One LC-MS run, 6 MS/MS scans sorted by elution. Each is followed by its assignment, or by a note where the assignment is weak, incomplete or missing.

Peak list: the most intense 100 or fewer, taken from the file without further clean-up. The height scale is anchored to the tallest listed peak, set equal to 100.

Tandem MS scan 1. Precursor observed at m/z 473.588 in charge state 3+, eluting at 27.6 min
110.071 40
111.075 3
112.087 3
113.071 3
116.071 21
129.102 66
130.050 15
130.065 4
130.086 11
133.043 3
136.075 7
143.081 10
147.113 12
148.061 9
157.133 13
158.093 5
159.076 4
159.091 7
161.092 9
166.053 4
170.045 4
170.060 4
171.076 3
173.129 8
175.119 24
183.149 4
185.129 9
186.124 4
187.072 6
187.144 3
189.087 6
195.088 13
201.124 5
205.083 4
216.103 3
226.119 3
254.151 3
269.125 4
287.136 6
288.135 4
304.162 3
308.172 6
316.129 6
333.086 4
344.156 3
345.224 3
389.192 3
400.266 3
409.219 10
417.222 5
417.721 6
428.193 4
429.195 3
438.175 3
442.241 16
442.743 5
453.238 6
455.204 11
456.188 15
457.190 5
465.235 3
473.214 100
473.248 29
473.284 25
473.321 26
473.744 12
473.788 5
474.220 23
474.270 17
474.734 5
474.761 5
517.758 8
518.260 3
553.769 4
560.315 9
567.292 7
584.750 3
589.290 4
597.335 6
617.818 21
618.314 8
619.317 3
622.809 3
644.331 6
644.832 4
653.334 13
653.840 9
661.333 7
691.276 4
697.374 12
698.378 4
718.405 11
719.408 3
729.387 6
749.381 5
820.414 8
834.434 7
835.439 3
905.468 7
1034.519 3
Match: unassigned

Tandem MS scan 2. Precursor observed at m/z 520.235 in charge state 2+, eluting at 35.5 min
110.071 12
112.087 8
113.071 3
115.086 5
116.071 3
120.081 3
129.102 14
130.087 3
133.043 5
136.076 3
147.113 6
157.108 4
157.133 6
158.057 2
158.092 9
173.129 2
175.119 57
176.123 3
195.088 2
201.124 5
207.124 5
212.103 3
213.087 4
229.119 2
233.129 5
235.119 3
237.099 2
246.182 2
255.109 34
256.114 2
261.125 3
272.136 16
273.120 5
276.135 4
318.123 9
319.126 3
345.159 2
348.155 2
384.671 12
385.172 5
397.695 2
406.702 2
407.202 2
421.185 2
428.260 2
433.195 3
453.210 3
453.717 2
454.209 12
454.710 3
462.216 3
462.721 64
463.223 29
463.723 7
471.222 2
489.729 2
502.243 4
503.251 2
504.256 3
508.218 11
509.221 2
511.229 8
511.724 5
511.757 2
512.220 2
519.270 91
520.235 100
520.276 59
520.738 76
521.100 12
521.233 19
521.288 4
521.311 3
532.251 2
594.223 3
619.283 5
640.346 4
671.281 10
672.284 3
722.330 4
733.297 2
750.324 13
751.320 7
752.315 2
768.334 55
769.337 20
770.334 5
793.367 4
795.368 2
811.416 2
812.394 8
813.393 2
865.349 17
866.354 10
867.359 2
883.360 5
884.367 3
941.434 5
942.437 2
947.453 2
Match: DRPYSMDR
Confidence: 0.99
Molecular formula: C42H66N14O15S
Monoisotopic mass: 1038.4553 Da
Protein match: Argininosuccinate synthase (argG, A0A857DFM7)
Stretches of unproven order: none
Identified fragments: 175.119 (y1 +R) | 421.185 (y3 +MD) | 508.218 (y4 +S) | 671.281 (y5 +Y) | 768.334 (y6 +P) | 384.671 (y6++) | 462.721 (y7++ +R) | 272.136 (b2 +DR) | 532.251 (b4 +PY) | 619.283 (b5 +S) | 750.324 (b6 +M) | 865.349 (b7 +D) | 157.108 (y1-H2O) | 158.092 (y1-NH3) | 273.120 (y2-NH3) | 454.209 (y7-NH3++) | 255.109 (b2-NH3) | 733.297 (b6-NH3) | 504.256 (a4) | 722.330 (a6) | 511.229 (prec-H2O++) | 511.724 (prec-NH3++) | 520.235 (prec++) | 233.129 (int PY-CO) | 261.125 (int PY) | 348.155 (int PYS) | 594.223 (int PYSMD) | 112.087 (Imm-R-NH3) | 136.076 (Imm-Y) | 176.123 (y1 isotope) | 256.114 (b2-NH3 isotope) | 385.172 (y6++ isotope) | 454.710 (y7-NH3++ isotope) | 463.223 (y7++ isotope) | 463.723 (y7++ 2nd isotope) | 509.221 (y4 isotope) | 520.738 (prec++ isotope) | 672.284 (y5 isotope) | 751.320 (b6 isotope) | 769.337 (y6 isotope) | 770.334 (y6 2nd isotope) | 866.354 (b7 isotope) | 867.359 (b7 2nd isotope)

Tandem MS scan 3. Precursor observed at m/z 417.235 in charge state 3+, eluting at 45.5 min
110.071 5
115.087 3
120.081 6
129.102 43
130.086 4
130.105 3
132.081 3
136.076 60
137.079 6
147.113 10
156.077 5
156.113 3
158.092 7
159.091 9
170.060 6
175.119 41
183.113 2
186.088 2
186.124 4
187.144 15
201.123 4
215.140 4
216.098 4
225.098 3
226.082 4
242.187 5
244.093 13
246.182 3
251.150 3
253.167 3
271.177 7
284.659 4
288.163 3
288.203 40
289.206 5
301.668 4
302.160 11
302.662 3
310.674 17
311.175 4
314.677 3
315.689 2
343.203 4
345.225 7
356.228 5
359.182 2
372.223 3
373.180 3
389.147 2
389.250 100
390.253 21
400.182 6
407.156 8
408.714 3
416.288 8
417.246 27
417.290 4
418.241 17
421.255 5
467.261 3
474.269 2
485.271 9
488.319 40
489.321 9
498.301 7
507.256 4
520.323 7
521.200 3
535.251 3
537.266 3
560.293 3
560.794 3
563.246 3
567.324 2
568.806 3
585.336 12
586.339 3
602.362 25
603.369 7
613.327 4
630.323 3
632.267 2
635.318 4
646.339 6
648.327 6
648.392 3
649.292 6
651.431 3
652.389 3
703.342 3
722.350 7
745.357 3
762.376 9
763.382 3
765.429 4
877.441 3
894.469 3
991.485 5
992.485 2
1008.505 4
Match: LKNEYNVTIR
Confidence: 0.99
Molecular formula: C55H92N16O17
Monoisotopic mass: 1248.6826 Da
Stretches of unproven order: none
Identified fragments: 175.119 (y1 +R) | 288.203 (y2 +I) | 389.250 (y3 +T) | 488.319 (y4 +V) | 602.362 (y5 +N) | 765.429 (y6 +Y) | 894.469 (y7 +E) | 1008.505 (y8 +N) | 568.806 (y9++ +K) | 242.187 (b2 +LK) | 356.228 (b3 +N) | 485.271 (b4 +E) | 762.376 (b6 +YN) | 158.092 (y1-NH3) | 271.177 (y2-NH3) | 372.223 (y3-NH3) | 186.124 (y3-H2O++) | 585.336 (y5-NH3) | 877.441 (y7-NH3) | 991.485 (y8-NH3) | 560.293 (y9-NH3++) | 467.261 (b4-H2O) | 630.323 (b5-H2O) | 745.357 (b6-NH3) | 373.180 (b6-NH3++) | 183.113 (int VT-H2O) | 187.144 (int TI-CO) | 201.123 (int VT) | 215.140 (int TI) | 216.098 (int NE-CO) | 226.082 (int NE-H2O) | 244.093 (int NE) | 389.147 (int NEY-H2O) | 407.156 (int NEY) | 521.200 (int NEYN) | 535.251 (int KNEY) | 136.076 (Imm-Y) | 137.079 (Imm-Y isotope) | 289.206 (y2 isotope) | 390.253 (y3 isotope) | 489.321 (y4 isotope) | 560.794 (y9-NH3++ isotope) | 586.339 (y5-NH3 isotope) | 603.369 (y5 isotope) | 763.382 (b6 isotope) | 992.485 (y8-NH3 isotope)

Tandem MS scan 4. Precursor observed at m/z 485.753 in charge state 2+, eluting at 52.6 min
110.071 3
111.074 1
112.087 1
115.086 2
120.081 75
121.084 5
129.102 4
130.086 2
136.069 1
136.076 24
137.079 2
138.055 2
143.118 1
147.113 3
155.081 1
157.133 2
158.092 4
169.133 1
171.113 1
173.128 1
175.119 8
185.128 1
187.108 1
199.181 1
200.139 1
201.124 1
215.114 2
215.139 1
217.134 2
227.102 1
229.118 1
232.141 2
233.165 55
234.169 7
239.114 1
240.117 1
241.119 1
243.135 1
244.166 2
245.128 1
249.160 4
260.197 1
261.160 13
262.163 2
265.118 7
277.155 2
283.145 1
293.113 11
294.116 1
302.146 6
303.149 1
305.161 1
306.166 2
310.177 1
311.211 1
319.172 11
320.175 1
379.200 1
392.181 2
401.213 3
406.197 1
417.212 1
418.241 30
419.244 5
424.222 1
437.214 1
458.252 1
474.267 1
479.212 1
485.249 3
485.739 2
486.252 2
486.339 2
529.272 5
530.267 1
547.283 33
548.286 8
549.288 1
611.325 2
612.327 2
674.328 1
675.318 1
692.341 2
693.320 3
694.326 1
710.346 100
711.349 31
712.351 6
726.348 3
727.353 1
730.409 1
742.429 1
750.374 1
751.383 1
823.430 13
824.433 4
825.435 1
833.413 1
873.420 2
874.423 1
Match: FLYEVSGR
Confidence: 0.99
Molecular formula: C45H67N11O13
Monoisotopic mass: 969.4920 Da
Stretches of unproven order: none
Identified fragments: 175.119 (y1 +R) | 232.141 (y2 +G) | 319.172 (y3 +S) | 418.241 (y4 +V) | 547.283 (y5 +E) | 710.346 (y6 +Y) | 823.430 (y7 +L) | 261.160 (b2 +FL) | 424.222 (b3 +Y) | 158.092 (y1-NH3) | 215.114 (y2-NH3) | 302.146 (y3-NH3) | 401.213 (y4-NH3) | 529.272 (y5-H2O) | 692.341 (y6-H2O) | 693.320 (y6-NH3) | 233.165 (a2) | 187.108 (int VS) | 201.124 (int EV-CO) | 229.118 (int EV) | 249.160 (int LY-CO) | 265.118 (int YE-CO) | 277.155 (int LY) | 293.113 (int YE) | 392.181 (int YEV) | 406.197 (int LYE) | 479.212 (int YEVS) | 112.087 (Imm-R-NH3) | 120.081 (Imm-F) | 136.076 (Imm-Y) | 121.084 (Imm-F isotope) | 137.079 (Imm-Y isotope) | 234.169 (a2 isotope) | 262.163 (b2 isotope) | 294.116 (int YE isotope) | 303.149 (y3-NH3 isotope) | 320.175 (y3 isotope) | 419.244 (y4 isotope) | 548.286 (y5 isotope) | 549.288 (y5 2nd isotope) | 694.326 (y6-NH3 isotope) | 711.349 (y6 isotope) | 712.351 (y6 2nd isotope) | 824.433 (y7 isotope) | 825.435 (y7 2nd isotope)

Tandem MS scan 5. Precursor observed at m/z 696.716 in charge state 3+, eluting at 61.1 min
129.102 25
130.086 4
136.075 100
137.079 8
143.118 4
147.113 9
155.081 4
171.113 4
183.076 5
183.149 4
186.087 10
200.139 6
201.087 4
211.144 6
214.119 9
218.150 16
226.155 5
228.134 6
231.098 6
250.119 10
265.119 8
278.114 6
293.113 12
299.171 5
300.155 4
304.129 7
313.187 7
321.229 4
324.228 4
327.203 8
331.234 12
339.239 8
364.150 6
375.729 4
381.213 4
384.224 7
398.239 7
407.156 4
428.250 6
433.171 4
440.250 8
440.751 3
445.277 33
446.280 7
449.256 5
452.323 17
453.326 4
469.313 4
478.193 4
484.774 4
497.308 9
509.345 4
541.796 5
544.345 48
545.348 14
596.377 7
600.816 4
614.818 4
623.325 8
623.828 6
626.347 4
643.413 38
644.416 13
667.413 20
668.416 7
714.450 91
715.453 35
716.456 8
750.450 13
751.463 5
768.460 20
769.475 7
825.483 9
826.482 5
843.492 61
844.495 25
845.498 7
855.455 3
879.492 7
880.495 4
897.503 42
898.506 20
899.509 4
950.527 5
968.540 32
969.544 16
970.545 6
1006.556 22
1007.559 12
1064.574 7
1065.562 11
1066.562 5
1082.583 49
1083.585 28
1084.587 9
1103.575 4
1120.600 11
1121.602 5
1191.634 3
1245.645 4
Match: KPLIGSATEANYEAVVNLAK
Confidence: 0.99
Molecular formula: C93H154N24O30
Monoisotopic mass: 2087.1263 Da
Stretches of unproven order: K1-P2
Identified fragments: 147.113 (y1 +K) | 218.150 (y2 +A) | 331.234 (y3 +L) | 445.277 (y4 +N) | 544.345 (y5 +V) | 643.413 (y6 +V) | 714.450 (y7 +A) | 843.492 (y8 +E) | 1006.556 (y9 +Y) | 1120.600 (y10 +N) | 1191.634 (y11 +A) | 226.155 (b2 +KP) | 339.239 (b3 +L) | 452.323 (b4 +I) | 509.345 (b5 +G) | 596.377 (b6 +S) | 667.413 (b7 +A) | 768.460 (b8 +T) | 897.503 (b9 +E) | 449.256 (b9++) | 968.540 (b10 +A) | 484.774 (b10++) | 1082.583 (b11 +N) | 541.796 (b11++) | 1245.645 (b12 +Y) | 623.325 (b12++) | 129.102 (y1-H2O) | 130.086 (y1-NH3) | 200.139 (y2-H2O) | 428.250 (y4-NH3) | 825.483 (y8-H2O) | 1103.575 (y10-NH3) | 321.229 (b3-H2O) | 750.450 (b8-H2O) | 375.729 (b8-H2O++) | 879.492 (b9-H2O) | 440.250 (b9-H2O++) | 950.527 (b10-H2O) | 1064.574 (b11-H2O) | 1065.562 (b11-NH3) | 614.818 (b12-NH3++) | 143.118 (int IG-CO) | 171.113 (int IG) | 183.076 (int EA-H2O) | 183.149 (int PL-CO) | 186.087 (int AN) | 201.087 (int EA) | 211.144 (int PL) | 214.119 (int VN) | 228.134 (int NL) | 231.098 (int TE) | 250.119 (int NY-CO) | 265.119 (int YE-CO) | 278.114 (int NY) | 293.113 (int YE) | 299.171 (int NLA) | 300.155 (int EAV) | 313.187 (int VVN) | 324.228 (int PLI) | 327.203 (int VNL) | 364.150 (int YEA) | 384.224 (int AVVN) | 398.239 (int VNLA) | 407.156 (int NYE) | 478.193 (int EANY) | 136.075 (Imm-Y) | 137.079 (Imm-Y isotope) | 440.751 (b9-H2O++ isotope) | 446.280 (y4 isotope) | 453.326 (b4 isotope) | 545.348 (y5 isotope) | 623.828 (b12++ isotope) | 644.416 (y6 isotope) | 668.416 (b7 isotope) | 715.453 (y7 isotope) | 716.456 (y7 2nd isotope) | 826.482 (y8-H2O isotope) | 844.495 (y8 isotope) | 845.498 (y8 2nd isotope) | 880.495 (b9-H2O isotope) | 898.506 (b9 isotope) | 899.509 (b9 2nd isotope) | 969.544 (b10 isotope) | 970.545 (b10 2nd isotope) | 1007.559 (y9 isotope) | 1066.562 (b11-NH3 isotope) | 1083.585 (b11 isotope) | 1084.587 (b11 2nd isotope) | 1121.602 (y10 isotope)

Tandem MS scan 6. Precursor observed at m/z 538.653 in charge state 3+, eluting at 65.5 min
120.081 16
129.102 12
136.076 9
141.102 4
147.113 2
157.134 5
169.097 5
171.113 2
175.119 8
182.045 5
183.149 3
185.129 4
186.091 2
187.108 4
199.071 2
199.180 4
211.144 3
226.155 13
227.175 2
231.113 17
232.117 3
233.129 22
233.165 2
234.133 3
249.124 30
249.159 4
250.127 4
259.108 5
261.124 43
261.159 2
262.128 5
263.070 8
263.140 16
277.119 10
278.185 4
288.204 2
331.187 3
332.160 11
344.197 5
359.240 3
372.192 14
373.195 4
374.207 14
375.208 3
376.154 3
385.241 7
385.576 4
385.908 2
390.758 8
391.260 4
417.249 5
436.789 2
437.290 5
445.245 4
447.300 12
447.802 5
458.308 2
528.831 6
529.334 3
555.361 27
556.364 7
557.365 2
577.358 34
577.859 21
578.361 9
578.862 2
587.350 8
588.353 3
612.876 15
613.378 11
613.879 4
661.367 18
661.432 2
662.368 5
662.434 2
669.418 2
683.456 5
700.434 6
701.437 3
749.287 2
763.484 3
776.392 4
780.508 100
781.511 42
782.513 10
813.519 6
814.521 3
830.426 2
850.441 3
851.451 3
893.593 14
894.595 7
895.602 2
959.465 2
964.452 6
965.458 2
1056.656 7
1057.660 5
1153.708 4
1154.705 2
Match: EFLAPYLPKPVAIR
Confidence: 0.99
Molecular formula: C79H124N18O18
Monoisotopic mass: 1612.9341 Da
Stretches of unproven order: E1-F2
Identified fragments: 175.119 (y1 +R) | 288.204 (y2 +I) | 359.240 (y3 +A) | 458.308 (y4 +V) | 555.361 (y5 +P) | 278.185 (y5++) | 683.456 (y6 +K) | 780.508 (y7 +P) | 390.758 (y7++) | 893.593 (y8 +L) | 447.300 (y8++) | 1056.656 (y9 +Y) | 528.831 (y9++) | 1153.708 (y10 +P) | 577.358 (y10++) | 612.876 (y11++ +A) | 669.418 (y12++ +L) | 277.119 (b2 +EF) | 763.484 (y7-NH3) | 259.108 (b2-H2O) | 372.192 (b3-H2O) | 249.124 (a2) | 141.102 (int AP-CO) | 157.134 (int LA-CO) | 169.097 (int AP) | 183.149 (int LP-CO) | 185.129 (int LA) | 211.144 (int LP) | 226.155 (int PK) | 233.129 (int PY-CO) | 233.165 (int FL-CO) | 261.124 (int PY) | 261.159 (int FL) | 332.160 (int APY) | 374.207 (int PYL) | 445.245 (int LAPY) | 120.081 (Imm-F) | 136.076 (Imm-Y) | 234.133 (int PY-CO isotope) | 250.127 (a2 isotope) | 262.128 (int PY isotope) | 373.195 (b3-H2O isotope) | 375.208 (int PYL isotope) | 391.260 (y7++ isotope) | 447.802 (y8++ isotope) | 529.334 (y9++ isotope) | 556.364 (y5 isotope) | 557.365 (y5 2nd isotope) | 577.859 (y10++ isotope) | 578.361 (y10++ 2nd isotope) | 578.862 (y10++ 3rd isotope) | 613.378 (y11++ isotope) | 613.879 (y11++ 2nd isotope) | 781.511 (y7 isotope) | 782.513 (y7 2nd isotope) | 894.595 (y8 isotope) | 895.602 (y8 2nd isotope) | 1057.660 (y9 isotope) | 1154.705 (y10 isotope)
Further peaks fit a co-eluting peptide: LGMDPFELR, 2+, precursor 539.27. Ions: 171.113 (b2) | 417.249 (y3) | 661.367 (y5) | 776.392 (y6) | 964.452 (y8)

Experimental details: Proteins were proteolysed with trypsin. Data were collected with HCD fragmentation on Orbitrap Exploris 480.